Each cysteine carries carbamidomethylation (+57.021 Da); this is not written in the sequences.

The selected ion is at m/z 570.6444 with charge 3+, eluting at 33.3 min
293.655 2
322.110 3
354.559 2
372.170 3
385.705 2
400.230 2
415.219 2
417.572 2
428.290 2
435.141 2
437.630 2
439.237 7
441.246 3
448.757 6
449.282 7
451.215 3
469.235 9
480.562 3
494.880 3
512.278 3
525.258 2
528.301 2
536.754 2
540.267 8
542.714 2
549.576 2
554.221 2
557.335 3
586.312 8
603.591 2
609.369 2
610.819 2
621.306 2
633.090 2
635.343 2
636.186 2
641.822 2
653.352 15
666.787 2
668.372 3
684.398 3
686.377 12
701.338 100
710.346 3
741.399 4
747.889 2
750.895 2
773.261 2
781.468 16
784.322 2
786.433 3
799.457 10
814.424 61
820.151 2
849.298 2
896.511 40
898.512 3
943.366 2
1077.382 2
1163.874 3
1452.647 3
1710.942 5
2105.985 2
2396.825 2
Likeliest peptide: RNPAFDIPLEEALKP (prob. 99%)
Modified residues: none
Elemental formula: C78H124N20O23
Calculated monoisotopic mass: 1708.9148 Da
Error: -2.0 ppm
Protein match: Histone-lysine N-methyltransferase (AM587_10011003, W2N658)
Taxon: Phytophthora nicotianae
Measured neutral mass: 1708.911 Da
Labelled peaks: 701.338 [b6] | 814.424 [b7] | 896.511 [y8] | 653.352 [PLEEAL internal] | 686.377 [y6] | 799.457 [y7] | 540.267 [PLEEA internal] | 586.312 [b5] | 439.237 [b4] | 448.757 [y8(2+)] | 786.433 [a7] | 668.372 [y6-H2O] | 557.335 [y5] | 293.655 [b5(2+)] | 400.230 [y7(2+)] | 428.290 [y4] | 641.822 [b11(2+)]

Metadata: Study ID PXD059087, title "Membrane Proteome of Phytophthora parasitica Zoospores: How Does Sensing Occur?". The sample under study is from Phytophthora nicotianae. The sample: material: zoospore flagella membrane fraction; time: zoospore stage; medium: V8 liquid medium, then 2% water agar for 7 days, zoospores released in water; extract: membrane-enriched (Mem-PER), SDS-PAGE gel band in-gel tryptic digest. Peptides were generated by digestion with trypsin. The data come from timsTOF Pro.